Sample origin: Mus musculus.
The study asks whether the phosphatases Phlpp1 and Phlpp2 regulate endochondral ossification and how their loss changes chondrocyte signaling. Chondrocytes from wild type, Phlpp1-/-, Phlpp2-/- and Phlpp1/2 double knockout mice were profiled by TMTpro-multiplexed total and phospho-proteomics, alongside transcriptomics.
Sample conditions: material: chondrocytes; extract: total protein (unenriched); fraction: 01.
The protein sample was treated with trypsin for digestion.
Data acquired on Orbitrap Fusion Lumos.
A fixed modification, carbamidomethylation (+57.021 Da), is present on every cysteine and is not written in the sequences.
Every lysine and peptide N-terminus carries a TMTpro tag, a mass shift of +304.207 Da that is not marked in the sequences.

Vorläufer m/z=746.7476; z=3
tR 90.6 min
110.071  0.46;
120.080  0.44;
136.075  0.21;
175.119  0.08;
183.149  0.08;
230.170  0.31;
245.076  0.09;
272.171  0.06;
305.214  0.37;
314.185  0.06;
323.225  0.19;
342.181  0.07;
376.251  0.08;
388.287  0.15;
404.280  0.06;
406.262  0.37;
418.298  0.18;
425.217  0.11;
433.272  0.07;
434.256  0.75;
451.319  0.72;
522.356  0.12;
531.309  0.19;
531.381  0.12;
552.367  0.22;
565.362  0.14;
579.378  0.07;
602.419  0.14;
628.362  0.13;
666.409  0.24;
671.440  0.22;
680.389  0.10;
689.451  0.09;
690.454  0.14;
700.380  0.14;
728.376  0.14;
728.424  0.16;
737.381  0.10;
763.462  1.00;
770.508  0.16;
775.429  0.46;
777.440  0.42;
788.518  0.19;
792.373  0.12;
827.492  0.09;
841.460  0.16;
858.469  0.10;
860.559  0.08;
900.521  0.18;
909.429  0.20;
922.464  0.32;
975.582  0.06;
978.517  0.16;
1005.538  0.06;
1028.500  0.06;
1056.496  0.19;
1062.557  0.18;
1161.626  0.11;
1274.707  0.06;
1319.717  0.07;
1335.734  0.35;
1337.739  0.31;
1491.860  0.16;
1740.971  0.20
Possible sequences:
- EPPFM[Oxidation]FGVLHPNTK, 0.99
PTMs: oxidation on M5
Cleavages seen: 10 of 13
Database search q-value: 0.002
From protein: Adipocyte plasma membrane-associated protein (Apmap, Q9D7N9)
Protein positions: 73-86
Species: Mus musculus
Neutral mass: 2237.221 Da
Order taken from the database: F6-L9
Fragment assignments: 110.071: imm H | 120.080: imm F | 305.214: tag ion | 342.181: int PPF | 406.262: a1 | 434.256: b1 | 451.319: y1 | 531.309: b2 | 552.367: y2 | 628.362: b3 | 666.409: y3 | 763.462: y4 | 775.429: b4 | 858.469: b5-CH4SO | 900.521: y5 | 922.464: b5 | 1005.538: b6-CH4SO | 1062.557: b7-CH4SO | 1161.626: b8-CH4SO | 1274.707: b9-CH4SO | 1740.971: y13-CH4SO